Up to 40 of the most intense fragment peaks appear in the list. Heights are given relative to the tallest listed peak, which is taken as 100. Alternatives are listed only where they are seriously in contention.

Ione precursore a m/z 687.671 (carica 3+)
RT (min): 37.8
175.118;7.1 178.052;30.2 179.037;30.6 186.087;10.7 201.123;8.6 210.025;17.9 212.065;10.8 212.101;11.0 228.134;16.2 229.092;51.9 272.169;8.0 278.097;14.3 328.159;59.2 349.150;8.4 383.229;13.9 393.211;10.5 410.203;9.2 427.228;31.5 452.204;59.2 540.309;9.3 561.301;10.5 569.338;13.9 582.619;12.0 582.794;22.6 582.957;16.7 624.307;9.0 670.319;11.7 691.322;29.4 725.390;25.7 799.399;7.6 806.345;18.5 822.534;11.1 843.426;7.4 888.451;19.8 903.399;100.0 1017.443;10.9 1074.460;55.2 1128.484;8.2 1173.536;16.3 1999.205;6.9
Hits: {"NNVVLGQYVGNPDGEGEATK": "99%"}
Molecular formula: C87H137N25O33; Share of listed intensity explained: 65%; Bond coverage: 11 of 19; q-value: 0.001; Observed mass: 2059.991 Da; Residues whose order the peaks leave open: G6-Q7, G14-K20
Marked peaks:
186.087	internal GQ
212.065	b2-NH3
212.101	internal NP
229.092	b2
328.159	b3
349.150	internal GQY
410.203	b4-NH3
427.228	b4
452.204	y9(2+)
540.309	b5
691.322	y7
725.390	b7
806.345	y8
888.451	b8
903.399	y9
1017.443	y10
1074.460	y11
1173.536	y12

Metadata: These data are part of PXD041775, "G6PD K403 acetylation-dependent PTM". Species of origin: Homo sapiens. Conditions of this sample: strain: HEK293T; material: immunoprecipitated Flag-tagged G6PD (gel band); extract: anti-Flag immunoprecipitation, in-gel tryptic digest. Proteolytic enzyme: trypsin. Run on Q Exactive, fragmented with HCD.